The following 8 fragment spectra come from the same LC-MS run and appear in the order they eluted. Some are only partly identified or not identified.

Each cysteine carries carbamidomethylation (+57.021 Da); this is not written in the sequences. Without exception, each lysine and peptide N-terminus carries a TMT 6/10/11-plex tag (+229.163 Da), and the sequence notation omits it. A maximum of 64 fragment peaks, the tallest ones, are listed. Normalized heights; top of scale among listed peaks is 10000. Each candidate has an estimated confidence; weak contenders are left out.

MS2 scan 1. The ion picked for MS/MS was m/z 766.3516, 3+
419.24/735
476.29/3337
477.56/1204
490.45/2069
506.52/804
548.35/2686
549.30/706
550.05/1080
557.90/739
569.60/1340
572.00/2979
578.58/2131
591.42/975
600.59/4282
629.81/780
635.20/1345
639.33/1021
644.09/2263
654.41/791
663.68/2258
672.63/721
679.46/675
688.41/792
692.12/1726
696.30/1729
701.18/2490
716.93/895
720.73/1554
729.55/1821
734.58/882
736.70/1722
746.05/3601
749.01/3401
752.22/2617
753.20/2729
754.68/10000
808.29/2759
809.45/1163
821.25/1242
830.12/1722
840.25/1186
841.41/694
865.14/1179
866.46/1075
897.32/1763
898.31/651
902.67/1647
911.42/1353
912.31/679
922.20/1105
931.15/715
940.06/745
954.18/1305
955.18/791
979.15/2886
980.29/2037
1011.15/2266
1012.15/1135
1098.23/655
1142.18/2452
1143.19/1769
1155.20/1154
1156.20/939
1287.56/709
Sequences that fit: {"SSGSPYGGGYGSGGGSGGYGSR(cit)R": "85%", "SSGSPYGGGYGSGGGSGGYGSRR(cit)": "5%"}
The doubt is over which residue is modified.
Intensity explained: 42%
Bonds covered: 14 of 22
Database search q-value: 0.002
Taxon: Homo sapiens
Stretches of unproven order: S1-S4, P5-Y6, G9-G11, S21-R23
Ion assignments (best match): 600.59 -> b11²⁺, 476.29 -> y4, 808.29 -> b6, 753.20 -> y7, 548.35 -> b4, 701.18 -> b14²⁺, 644.09 -> b12²⁺, 729.55 -> b15²⁺, 897.32 -> y9, 696.30 -> y6, 830.12 -> b18²⁺, 911.42 -> b19²⁺, 954.18 -> y10, 840.25 -> y8, 865.14 -> b7, 809.45 -> b6 iso1, 922.20 -> b8, 550.05 -> y12²⁺, 639.33 -> y5, 591.42 -> b11-H2O²⁺, 716.93 -> y16²⁺, 506.52 -> y11²⁺, 688.41 -> y15²⁺, 955.18 -> y10 iso1, 940.06 -> b20²⁺, 419.24 -> y3, 549.30 -> b4 iso1, 841.41 -> y8 iso1, 1098.23 -> y12, 898.31 -> y9 iso1

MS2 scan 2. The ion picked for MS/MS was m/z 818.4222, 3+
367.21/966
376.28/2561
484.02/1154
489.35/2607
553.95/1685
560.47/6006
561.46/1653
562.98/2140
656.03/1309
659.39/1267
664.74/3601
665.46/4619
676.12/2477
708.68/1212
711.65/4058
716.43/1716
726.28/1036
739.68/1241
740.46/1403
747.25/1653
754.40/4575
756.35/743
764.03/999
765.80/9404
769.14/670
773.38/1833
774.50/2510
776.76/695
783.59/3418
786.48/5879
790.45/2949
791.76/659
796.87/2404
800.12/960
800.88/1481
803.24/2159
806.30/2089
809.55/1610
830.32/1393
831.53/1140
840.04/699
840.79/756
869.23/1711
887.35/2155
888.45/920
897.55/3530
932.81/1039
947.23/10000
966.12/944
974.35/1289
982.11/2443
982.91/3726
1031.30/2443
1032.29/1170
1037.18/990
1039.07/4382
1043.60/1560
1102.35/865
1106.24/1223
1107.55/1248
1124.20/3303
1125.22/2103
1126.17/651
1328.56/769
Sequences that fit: {"HPGGGESDASPEAGSGGGGVALK with an M+1 precursor": "99%"}
Intensity explained: 56%
Bonds covered: 14 of 22
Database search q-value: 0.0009
Taxon: Homo sapiens
Stretches of unproven order: P2-A9, P11-E12
Ion assignments: 947.23 -> b20²⁺, 560.47 -> y3, 1039.07 -> b22²⁺, 711.65 -> b13²⁺, 982.91 -> b21²⁺, 664.74 -> y13²⁺, 897.55 -> b19²⁺, 783.59 -> b15²⁺, 1124.20 -> b10, 489.35 -> y2, 376.28 -> y1, 774.50 -> b15-H2O²⁺, 676.12 -> b12²⁺, 1031.30 -> y10, 887.35 -> y8, 562.98 -> b10²⁺, 1125.22 -> b10 iso1, 773.38 -> y6, 716.43 -> y5, 561.46 -> y3 iso1, 1043.60 -> y22²⁺, 830.32 -> y7, 974.35 -> y9, 659.39 -> y4, 739.68 -> b14²⁺, 708.68 -> y14²⁺, 1032.29 -> y10 iso1, 367.21 -> b1, 888.45 -> y8 iso1, 1328.56 -> y13, 840.79 -> b17²⁺, 756.35 -> y6-NH3

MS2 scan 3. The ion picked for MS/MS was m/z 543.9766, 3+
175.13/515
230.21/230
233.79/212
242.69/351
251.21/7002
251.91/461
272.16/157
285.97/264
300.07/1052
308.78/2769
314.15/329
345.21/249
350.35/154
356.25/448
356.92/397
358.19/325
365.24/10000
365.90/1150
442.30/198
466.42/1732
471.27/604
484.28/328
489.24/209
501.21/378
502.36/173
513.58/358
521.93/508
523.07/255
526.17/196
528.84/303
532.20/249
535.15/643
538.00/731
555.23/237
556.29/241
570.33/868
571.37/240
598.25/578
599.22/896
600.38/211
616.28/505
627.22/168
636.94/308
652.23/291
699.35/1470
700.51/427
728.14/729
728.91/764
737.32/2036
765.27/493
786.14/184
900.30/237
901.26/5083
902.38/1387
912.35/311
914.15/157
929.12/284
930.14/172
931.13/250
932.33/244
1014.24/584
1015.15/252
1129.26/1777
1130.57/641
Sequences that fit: {"QLVESDIN(deam)GLRR": "98%"}
Intensity explained: 66%
Bonds covered: 8 of 11
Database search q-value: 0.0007
Stretches of unproven order: S5-D6, G9-R11
Ion assignments: 365.24 -> y6²⁺, 251.21 -> y4²⁺, 901.26 -> b6, 308.78 -> y5²⁺, 466.42 -> y8²⁺, 699.35 -> b4, 902.38 -> b6 iso1, 599.22 -> y5-NH3, 570.33 -> b3, 471.27 -> b2, 598.25 -> y5-H2O, 175.13 -> y1, 616.28 -> y5, 700.51 -> b4 iso1, 501.21 -> y4, 314.15 -> y2-NH3, 484.28 -> y4-NH3, 358.19 -> b1, 636.94 -> y11²⁺, 571.37 -> b3 iso1, 600.38 -> y5-NH3 iso1, 502.36 -> y4 iso1

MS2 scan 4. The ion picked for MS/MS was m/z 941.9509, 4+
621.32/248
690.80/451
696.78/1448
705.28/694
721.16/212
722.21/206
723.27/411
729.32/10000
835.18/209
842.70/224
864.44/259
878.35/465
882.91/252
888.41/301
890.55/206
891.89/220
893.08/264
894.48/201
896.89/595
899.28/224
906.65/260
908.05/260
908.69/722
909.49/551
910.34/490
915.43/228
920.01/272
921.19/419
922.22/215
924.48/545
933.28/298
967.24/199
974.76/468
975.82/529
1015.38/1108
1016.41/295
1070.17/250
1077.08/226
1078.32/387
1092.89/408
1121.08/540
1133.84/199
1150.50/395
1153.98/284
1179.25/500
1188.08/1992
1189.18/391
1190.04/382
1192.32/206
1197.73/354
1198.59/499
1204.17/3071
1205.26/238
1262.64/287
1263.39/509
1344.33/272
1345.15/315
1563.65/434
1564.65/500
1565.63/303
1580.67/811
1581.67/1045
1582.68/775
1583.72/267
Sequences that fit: unassigned

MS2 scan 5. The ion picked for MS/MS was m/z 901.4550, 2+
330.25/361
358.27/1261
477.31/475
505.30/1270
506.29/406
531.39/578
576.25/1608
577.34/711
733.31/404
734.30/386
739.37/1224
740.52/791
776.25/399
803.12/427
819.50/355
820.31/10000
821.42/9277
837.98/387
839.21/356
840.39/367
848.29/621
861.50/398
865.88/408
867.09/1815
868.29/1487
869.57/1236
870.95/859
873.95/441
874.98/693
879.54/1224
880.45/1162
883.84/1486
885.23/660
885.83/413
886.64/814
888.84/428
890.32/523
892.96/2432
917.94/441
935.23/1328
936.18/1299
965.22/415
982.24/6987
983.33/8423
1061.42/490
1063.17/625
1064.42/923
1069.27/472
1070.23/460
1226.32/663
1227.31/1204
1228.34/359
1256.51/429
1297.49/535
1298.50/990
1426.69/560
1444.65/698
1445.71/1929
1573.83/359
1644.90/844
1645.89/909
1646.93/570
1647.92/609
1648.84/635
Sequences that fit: {"QFAYQN(deam)SWGLTTR": "99%"}
Intensity explained: 38%
Bonds covered: 7 of 12
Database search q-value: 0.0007
Taxon: Homo sapiens
Stretches of unproven order: W8-R13
Ion assignments: 820.31 -> y7, 982.24 -> b6, 867.09 -> b5, 576.25 -> b3, 935.23 -> y8, 505.30 -> b2, 358.27 -> b1, 739.37 -> b4, 577.34 -> b3 iso1, 1444.65 -> y12, 1226.32 -> y10, 1426.69 -> y12-H2O, 1297.49 -> y11, 477.31 -> a2, 1069.27 -> b7, 965.22 -> b6-NH3, 506.29 -> b2 iso1, 733.31 -> y6, 330.25 -> a1

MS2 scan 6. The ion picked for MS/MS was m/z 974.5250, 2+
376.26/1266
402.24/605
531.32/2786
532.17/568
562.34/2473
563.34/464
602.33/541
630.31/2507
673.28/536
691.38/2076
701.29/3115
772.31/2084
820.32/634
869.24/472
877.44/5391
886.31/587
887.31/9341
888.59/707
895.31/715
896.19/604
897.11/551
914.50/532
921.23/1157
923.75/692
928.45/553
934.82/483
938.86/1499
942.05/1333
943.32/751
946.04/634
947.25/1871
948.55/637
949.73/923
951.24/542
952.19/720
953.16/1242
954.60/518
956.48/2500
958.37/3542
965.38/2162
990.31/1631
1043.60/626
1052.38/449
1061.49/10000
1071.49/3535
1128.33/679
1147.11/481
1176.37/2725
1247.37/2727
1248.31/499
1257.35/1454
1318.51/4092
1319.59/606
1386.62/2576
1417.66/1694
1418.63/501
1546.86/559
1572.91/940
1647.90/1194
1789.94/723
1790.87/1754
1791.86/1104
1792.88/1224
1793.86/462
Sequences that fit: {"ATEVAADALGEEWK": "99%"}
Intensity explained: 73%
Bonds covered: 13 of 13
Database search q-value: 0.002
Taxon: Homo sapiens
Stretches of unproven order: none
Ion assignments: 1061.49 -> y7, 887.31 -> b7, 877.44 -> y5, 1318.51 -> y10, 958.37 -> b8, 1071.49 -> b9, 701.29 -> b5, 531.32 -> b3 or y7²⁺, 1247.37 -> y9, 1176.37 -> y8, 1386.62 -> b12, 630.31 -> b4, 562.34 -> y2, 965.38 -> p-H2O²⁺, 772.31 -> b6, 691.38 -> y3, 1417.66 -> y11, 990.31 -> y6, 1257.35 -> b11, 376.26 -> y1, 1647.90 -> y13, 1572.91 -> b13, 1128.33 -> b10, 820.32 -> y4, 1319.59 -> y10 iso1, 402.24 -> b2, 1546.86 -> y12, 602.33 -> a4, 1418.63 -> y11 iso1, 1248.31 -> y9 iso1, 869.24 -> b7-H2O, 563.34 -> y2 iso1

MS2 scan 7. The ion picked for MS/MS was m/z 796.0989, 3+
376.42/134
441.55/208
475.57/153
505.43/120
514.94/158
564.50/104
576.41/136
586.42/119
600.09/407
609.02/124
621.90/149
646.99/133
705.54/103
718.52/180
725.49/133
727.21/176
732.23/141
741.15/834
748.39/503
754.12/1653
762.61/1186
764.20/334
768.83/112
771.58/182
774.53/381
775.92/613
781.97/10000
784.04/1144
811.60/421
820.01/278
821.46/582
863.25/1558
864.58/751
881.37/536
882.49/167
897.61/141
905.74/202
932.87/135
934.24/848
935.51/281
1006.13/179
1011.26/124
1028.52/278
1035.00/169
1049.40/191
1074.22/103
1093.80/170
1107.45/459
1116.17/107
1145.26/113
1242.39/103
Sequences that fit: {"AGFAGDDAPR(cit)AVFPSIVGRPR": "85%", "none of these": "15%"}
Intensity explained: 32%
Bonds covered: 8 of 20
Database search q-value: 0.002
Stretches of unproven order: A1-A4, G5-D6, P9-R10, A11-V12, S15-R21
Ion assignments: 754.12 -> y14-NH3²⁺, 863.25 -> b7, 762.61 -> y14²⁺, 784.04 -> y7, 934.24 -> b8, 881.37 -> y8, 748.39 -> b6, 600.09 -> y11²⁺, 1028.52 -> y9, 820.01 -> y15²⁺, 905.74 -> y17²⁺, 882.49 -> y8 iso1

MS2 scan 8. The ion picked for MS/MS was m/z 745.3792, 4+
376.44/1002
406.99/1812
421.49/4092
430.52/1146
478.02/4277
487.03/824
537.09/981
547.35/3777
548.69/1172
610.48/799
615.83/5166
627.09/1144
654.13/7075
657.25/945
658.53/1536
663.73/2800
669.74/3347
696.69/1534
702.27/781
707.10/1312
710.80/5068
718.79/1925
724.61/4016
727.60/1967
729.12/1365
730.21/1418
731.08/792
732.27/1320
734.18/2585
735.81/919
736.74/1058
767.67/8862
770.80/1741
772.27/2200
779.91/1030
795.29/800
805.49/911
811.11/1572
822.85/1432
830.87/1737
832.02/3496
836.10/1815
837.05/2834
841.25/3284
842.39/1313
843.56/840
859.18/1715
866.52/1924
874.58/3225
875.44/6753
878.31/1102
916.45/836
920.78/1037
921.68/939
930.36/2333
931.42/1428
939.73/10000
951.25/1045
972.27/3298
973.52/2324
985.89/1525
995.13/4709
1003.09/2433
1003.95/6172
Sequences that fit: {"MADPQSIQESQNLSM(ox)FLANHNK with an M+1 precursor": "55%", "MADPQSIQESQNLSM(ox)FLAN(deam)HNK": "25%", "MADPQSIQESQN(deam)LSM(ox)FLANHNK": "5%", "MADPQSIQESQNLSM(ox)FLANHN(deam)K": "5%"}
Deamidation and a 13C precursor both add about 1 Da.
Taxon: Homo sapiens
Ion assignments (best match): 939.73 -> y14²⁺, 767.67 -> y11²⁺, 875.44 -> y13²⁺, 1003.95 -> y15²⁺, 547.35 -> b3, 972.27 -> b7, 772.27 -> b5, 859.18 -> b6, 779.91 -> b12²⁺, 610.48 -> y8²⁺

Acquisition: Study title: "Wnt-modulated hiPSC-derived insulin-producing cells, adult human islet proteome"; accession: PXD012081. The sample material stems from Homo sapiens. The sample: run type: fraction series; material: hiPSC-derived pancreatic endocrine cells and adult pancreatic islets (mixed in TMT pool); extract: basic pH reversed-phase peptide fraction. The digesting enzyme was trypsin. Fragmentation by CID; spectra measured on Orbitrap Fusion. Fragments were measured at unit resolution, so match them within 0.5 m/z.